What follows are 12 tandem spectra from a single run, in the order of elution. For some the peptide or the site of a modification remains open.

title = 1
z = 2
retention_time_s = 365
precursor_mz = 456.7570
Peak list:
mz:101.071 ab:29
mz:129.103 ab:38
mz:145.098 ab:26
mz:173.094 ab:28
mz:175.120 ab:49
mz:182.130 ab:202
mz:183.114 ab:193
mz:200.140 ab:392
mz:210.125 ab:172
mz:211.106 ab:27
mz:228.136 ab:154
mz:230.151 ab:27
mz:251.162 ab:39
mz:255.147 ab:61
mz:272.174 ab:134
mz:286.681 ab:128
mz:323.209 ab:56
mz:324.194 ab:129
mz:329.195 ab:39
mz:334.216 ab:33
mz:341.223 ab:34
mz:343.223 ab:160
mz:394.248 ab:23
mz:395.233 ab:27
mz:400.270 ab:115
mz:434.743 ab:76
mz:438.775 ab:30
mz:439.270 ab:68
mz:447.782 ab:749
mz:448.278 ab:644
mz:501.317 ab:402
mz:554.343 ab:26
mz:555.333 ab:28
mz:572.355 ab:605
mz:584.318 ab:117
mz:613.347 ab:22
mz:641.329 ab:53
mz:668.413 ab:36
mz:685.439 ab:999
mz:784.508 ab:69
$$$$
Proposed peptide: TARPSGAPR (confidence 0.60)
Fragment annotation:
m/z 145.10: a2
m/z 173.09: b2
m/z 175.12: y1
m/z 255.15: y2-NH3
m/z 272.17: y2
m/z 329.20: b3
m/z 584.32: y6

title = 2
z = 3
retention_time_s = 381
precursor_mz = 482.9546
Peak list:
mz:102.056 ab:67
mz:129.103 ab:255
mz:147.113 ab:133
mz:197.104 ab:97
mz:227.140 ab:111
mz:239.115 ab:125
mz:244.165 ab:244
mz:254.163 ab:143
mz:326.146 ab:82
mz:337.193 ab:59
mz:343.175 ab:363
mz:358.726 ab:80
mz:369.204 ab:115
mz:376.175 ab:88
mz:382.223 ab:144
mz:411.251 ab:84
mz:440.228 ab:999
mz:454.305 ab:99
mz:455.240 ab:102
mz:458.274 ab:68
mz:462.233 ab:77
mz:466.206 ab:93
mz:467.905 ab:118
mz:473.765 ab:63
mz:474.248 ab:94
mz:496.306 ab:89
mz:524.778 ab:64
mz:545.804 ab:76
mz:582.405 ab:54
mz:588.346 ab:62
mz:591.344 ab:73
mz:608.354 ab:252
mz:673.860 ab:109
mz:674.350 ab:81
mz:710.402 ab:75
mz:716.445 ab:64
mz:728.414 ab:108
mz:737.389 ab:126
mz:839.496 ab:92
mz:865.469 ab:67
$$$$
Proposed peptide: RPQP[+15.9949]LEQKPLPK (confidence 0.75)
Fragment annotation:
m/z 102.06: immonium E
m/z 129.10: y1-H2O
m/z 147.11: y1
m/z 227.14: y2-NH3
m/z 244.17: y2
m/z 254.16: b2
m/z 369.20: b6++
m/z 382.22: b3
m/z 411.25: y7-H2O++
m/z 454.31: y4
m/z 545.80: b9++
m/z 582.41: y5
m/z 588.35: y10-H2O++
m/z 608.35: b5
m/z 737.39: b6
m/z 839.50: y7
m/z 865.47: b7

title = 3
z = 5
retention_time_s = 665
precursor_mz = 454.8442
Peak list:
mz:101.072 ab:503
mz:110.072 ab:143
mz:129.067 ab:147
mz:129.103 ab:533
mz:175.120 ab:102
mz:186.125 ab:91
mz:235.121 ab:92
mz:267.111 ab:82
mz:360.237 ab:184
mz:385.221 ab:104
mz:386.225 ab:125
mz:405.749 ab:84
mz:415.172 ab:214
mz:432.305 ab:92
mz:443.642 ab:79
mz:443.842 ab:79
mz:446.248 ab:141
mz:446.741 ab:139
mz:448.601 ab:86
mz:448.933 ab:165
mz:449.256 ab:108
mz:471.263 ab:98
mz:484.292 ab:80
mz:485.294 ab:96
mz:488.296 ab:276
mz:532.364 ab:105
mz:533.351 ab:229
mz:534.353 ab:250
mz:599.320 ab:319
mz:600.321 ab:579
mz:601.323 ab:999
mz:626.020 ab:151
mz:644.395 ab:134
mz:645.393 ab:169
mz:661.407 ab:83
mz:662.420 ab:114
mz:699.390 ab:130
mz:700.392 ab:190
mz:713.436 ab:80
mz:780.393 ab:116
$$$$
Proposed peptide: GAEHPHLAQKPEVW[+31.9898]AVQGKR (confidence 0.35)
Fragment annotation:
m/z 101.07: a2
m/z 110.07: immonium H
m/z 129.07: b2
m/z 175.12: y1
m/z 360.24: y3
m/z 488.30: y4
m/z 601.32: y10++
m/z 626.02: y16+++

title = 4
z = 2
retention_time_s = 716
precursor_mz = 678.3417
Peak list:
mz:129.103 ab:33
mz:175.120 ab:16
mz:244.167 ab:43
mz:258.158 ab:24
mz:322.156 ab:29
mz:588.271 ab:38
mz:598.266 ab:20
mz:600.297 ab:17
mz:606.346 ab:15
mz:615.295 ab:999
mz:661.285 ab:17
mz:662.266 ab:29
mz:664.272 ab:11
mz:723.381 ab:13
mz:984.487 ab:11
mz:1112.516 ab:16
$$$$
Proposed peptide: GVGQYQHDVQPK (confidence 0.55)
Fragment annotation:
m/z 129.10: a2
m/z 244.17: y2
m/z 600.30: y10++
m/z 615.30: b6-H2O
m/z 723.38: y6
m/z 1112.52: b10

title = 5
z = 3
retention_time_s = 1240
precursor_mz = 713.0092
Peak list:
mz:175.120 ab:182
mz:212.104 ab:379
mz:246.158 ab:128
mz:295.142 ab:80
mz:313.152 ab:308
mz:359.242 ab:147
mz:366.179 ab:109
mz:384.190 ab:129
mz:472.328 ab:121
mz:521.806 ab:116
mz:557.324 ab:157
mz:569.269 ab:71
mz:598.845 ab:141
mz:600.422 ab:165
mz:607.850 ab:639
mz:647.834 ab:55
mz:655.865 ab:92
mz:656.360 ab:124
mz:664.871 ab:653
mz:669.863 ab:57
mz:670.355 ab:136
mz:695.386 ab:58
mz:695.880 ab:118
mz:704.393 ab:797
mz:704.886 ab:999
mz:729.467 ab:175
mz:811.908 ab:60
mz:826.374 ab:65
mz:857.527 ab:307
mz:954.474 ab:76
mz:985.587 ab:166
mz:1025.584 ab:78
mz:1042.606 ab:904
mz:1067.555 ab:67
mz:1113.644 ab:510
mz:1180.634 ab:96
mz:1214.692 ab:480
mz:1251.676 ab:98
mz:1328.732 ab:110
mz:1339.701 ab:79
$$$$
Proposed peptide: AGEQEFYAEKGFEHEPLR (confidence 0.40)
Fragment annotation:
m/z 175.12: y1
m/z 647.83: y11-H2O++
m/z 811.91: y13++

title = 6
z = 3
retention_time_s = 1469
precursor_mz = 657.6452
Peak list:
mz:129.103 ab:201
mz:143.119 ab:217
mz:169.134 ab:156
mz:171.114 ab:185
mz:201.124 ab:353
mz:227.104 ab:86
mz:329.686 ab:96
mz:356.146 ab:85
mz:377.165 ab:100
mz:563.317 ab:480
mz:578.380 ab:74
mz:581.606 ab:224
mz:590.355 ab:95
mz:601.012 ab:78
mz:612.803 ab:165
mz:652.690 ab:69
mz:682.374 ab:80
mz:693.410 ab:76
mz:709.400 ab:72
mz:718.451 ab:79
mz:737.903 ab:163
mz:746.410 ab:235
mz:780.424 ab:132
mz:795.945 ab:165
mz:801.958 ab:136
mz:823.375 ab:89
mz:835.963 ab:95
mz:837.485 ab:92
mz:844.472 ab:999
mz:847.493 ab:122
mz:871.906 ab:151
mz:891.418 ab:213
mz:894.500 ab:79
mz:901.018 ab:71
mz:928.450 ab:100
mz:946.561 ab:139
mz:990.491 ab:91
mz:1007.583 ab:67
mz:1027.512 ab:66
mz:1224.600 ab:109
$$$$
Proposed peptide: DLPEEYPHVAEFHTMR (confidence 0.90)
Matched intensity: 25%; Source protein: Sulfite reductase (NADPH) (DEACI_0668, A0A8S0W6P1); Cleavage: one end was not made by the enzyme
Fragment annotation:
m/z 201.12: a2
m/z 356.15: internal PEE
m/z 581.61: y14+++
m/z 612.80: y10++
m/z 823.38: y13++
m/z 871.91: y14++
m/z 891.42: y7
m/z 928.45: y15++
m/z 990.49: y8
m/z 1224.60: y10

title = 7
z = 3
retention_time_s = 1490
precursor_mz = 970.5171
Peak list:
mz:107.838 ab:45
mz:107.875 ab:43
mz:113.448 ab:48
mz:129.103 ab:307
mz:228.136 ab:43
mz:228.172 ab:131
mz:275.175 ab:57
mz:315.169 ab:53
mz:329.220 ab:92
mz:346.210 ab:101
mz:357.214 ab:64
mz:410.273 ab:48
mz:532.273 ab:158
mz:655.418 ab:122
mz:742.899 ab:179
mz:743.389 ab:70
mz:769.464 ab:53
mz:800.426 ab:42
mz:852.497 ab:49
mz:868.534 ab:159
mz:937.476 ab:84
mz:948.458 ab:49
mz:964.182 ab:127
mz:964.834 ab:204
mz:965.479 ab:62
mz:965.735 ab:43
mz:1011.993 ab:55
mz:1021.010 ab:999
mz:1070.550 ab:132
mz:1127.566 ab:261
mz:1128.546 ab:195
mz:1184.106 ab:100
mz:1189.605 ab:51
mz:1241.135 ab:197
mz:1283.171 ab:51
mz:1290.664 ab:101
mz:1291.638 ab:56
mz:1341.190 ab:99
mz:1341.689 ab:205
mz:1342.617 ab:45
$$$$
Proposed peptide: VKTVNINVPAGSEDGLNLRLNGDGEAGAK selected as M+1 (confidence 0.90)
Matched intensity: 77%; Source protein: Chaperone protein DnaJ (dnaJ, A0A8S0X2P3)
Fragment annotation:
m/z 129.10: y1-H2O
m/z 228.14: internal NI
m/z 228.17: b2
m/z 275.18: y3
m/z 315.17: internal TVN
m/z 329.22: b3
m/z 346.21: y4
m/z 410.27: b4-H2O
m/z 532.27: y6
m/z 655.42: b6
m/z 742.90: y15++
m/z 769.46: b7
m/z 800.43: y16++
m/z 868.53: b8
m/z 964.18: precursor-H2O+++
m/z 1011.99: y21-H2O++
m/z 1021.01: y21++
m/z 1070.55: y22++
m/z 1127.57: y23++
m/z 1184.11: y24++
m/z 1241.14: y25++
m/z 1290.66: y26++
m/z 1341.19: y27++
m/z 1341.69: y27++ isotope

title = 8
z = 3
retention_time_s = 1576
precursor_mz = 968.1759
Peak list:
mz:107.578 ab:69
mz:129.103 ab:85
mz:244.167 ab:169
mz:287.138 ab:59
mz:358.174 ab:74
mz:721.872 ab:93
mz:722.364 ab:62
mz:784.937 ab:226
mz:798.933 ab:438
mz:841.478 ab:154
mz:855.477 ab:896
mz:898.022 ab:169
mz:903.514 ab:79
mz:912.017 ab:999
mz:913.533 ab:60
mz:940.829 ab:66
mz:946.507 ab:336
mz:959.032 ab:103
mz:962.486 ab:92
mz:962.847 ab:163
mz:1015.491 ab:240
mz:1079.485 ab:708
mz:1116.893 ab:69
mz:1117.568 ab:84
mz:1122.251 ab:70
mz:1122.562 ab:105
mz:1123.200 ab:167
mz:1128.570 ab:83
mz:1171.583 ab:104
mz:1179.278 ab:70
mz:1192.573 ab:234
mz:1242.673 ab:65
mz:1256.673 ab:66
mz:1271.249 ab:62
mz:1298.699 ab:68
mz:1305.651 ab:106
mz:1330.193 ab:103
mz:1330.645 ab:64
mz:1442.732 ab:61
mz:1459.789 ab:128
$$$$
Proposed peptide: RLIQGGETKEYLAHLIPEGGYNAM[+15.9949]PK selected as M+1 (confidence 0.55)
Fragment annotation:
m/z 129.10: y1-H2O
m/z 244.17: y2
m/z 721.87: y13++
m/z 798.93: b14++
m/z 855.48: b8
m/z 903.51: b16-NH3++
m/z 912.02: b16++
m/z 946.51: precursor-CH4SO+++
m/z 1015.49: y18-NH3++
m/z 1079.49: y10
m/z 1128.57: y11-CH4SO
m/z 1192.57: y11
m/z 1305.65: y12
m/z 1442.73: y13
m/z 1459.79: b13

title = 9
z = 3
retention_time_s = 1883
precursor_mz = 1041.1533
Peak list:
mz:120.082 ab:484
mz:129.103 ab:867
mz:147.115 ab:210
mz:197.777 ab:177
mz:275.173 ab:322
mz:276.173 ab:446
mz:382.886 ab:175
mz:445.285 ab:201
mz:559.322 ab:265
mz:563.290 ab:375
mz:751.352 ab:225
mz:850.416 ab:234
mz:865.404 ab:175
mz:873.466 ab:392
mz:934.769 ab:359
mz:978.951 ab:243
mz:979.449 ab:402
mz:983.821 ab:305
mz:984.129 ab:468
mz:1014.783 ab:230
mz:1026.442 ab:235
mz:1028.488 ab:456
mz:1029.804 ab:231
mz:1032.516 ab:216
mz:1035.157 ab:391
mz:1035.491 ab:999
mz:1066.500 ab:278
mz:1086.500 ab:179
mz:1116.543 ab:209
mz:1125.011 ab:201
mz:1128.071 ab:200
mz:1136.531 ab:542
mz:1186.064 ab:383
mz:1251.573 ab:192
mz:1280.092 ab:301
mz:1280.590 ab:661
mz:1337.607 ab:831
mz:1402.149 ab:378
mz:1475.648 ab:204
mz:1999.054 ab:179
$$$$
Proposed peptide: ATFKDGMVTDVGGINDQSFNEGAWNGLQK plus a sodium ion in place of a proton (+21.982 Da), site not determined (confidence 0.40)
Fragment annotation:
m/z 120.08: immonium F
m/z 129.10: y1-H2O
m/z 147.12: y1
m/z 275.17: y2
m/z 276.17: internal FK
m/z 445.29: y4
m/z 559.32: y5
m/z 563.29: b5
m/z 751.35: b7
m/z 850.42: b8
m/z 865.40: y15++
m/z 873.47: y8
m/z 934.77: y26+++
m/z 978.95: y18++
m/z 979.45: y18++ isotope
m/z 1028.49: y19++
m/z 1035.16: precursor-H2O+++
m/z 1035.49: precursor-NH3+++
m/z 1066.50: b10
m/z 1116.54: y10
m/z 1125.01: b21++
m/z 1136.53: y21++
m/z 1186.06: y22++
m/z 1251.57: y23++
m/z 1280.09: y24++
m/z 1280.59: y24++ isotope
m/z 1337.61: y25++

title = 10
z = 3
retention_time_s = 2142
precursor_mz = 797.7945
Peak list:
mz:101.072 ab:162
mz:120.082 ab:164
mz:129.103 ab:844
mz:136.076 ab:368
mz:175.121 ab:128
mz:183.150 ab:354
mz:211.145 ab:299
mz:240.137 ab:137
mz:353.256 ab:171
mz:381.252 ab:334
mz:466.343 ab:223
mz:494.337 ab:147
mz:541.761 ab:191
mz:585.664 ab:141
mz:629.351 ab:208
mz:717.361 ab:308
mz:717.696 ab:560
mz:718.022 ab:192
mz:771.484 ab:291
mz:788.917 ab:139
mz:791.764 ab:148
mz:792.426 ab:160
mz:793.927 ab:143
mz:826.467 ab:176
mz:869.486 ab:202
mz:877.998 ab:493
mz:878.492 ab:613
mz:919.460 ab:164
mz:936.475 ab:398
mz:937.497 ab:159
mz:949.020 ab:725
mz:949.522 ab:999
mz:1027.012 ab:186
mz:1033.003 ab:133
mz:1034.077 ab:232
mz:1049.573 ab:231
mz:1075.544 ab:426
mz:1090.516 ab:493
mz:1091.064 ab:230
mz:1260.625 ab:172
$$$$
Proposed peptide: LPIGIPGGVVVKMEGNTVTVQGPK selected as M+1 (confidence 0.90)
Matched intensity: 42%; Source protein: Large ribosomal subunit protein uL6 (rplF, A0A8S0XAN4)
Fragment annotation:
m/z 101.07: immonium Q
m/z 129.10: y1-H2O
m/z 183.15: a2
m/z 211.15: b2
m/z 353.26: a4
m/z 381.25: b4
m/z 466.34: a5
m/z 494.34: b5
m/z 629.35: y6
m/z 793.93: y15++
m/z 949.02: y19++
m/z 949.52: y19++ isotope
m/z 1034.08: y21++
m/z 1260.63: y12

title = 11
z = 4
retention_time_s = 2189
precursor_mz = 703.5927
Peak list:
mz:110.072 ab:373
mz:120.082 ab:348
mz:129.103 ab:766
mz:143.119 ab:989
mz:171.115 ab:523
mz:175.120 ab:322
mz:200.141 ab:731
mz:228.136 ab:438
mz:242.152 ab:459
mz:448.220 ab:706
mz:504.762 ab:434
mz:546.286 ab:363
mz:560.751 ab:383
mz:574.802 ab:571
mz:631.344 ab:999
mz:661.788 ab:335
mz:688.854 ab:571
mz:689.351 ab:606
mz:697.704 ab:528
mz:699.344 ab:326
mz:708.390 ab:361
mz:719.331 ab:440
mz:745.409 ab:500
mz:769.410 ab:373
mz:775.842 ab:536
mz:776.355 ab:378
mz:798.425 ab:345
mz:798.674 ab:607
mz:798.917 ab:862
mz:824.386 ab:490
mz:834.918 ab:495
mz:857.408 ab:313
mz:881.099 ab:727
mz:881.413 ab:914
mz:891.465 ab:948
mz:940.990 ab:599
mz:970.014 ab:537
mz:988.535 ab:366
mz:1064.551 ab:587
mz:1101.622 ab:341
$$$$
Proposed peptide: AVAVSDIPAEEMALDIGPASAERFASR with a potassium ion in place of a proton (+37.956 Da) (unlocalised) (confidence 0.40)
Fragment annotation:
m/z 120.08: immonium F
m/z 143.12: a2
m/z 171.12: b2
m/z 175.12: y1
m/z 242.15: b3
m/z 546.29: y10++
m/z 574.80: y11++
m/z 631.34: y12++
m/z 688.85: y13++
m/z 689.35: y13++ isotope
m/z 699.34: precursor-NH3++++
m/z 745.41: y14++
m/z 824.39: y23+++
m/z 857.41: y24+++
m/z 881.10: y25+++

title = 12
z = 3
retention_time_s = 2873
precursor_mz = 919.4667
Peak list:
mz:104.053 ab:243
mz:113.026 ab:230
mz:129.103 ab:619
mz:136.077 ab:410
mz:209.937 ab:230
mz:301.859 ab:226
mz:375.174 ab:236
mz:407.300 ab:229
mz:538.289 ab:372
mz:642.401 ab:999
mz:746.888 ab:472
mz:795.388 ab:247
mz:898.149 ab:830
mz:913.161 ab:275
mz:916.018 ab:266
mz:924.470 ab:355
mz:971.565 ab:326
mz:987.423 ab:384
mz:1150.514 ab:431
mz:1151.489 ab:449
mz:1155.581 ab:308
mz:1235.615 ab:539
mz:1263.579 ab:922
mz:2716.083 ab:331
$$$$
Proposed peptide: RGGQEGWTDYIPNYFSEIPGLISR selected as M+1 (confidence 0.60)
Fragment annotation:
m/z 136.08: b3++
m/z 642.40: y6
m/z 746.89: y13++
m/z 971.57: y9
m/z 987.42: b9
m/z 1263.58: b11

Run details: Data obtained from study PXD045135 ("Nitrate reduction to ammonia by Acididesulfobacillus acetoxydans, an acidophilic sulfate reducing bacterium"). The sample originates from Acididesulfobacillus acetoxydans. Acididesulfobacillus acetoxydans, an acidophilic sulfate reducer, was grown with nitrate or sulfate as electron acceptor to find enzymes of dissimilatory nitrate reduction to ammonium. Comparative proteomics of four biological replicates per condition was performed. The sample: strain: DSM 29876; material: cells; medium: anoxic basal medium with glycerol and yeast extract; time: mid-exponential phase; treatment: sulfate as electron acceptor (20 mM sulfate). Proteolytic enzyme: trypsin. Mass spectrometer: Orbitrap Exploris 480. Fragmentation method: HCD.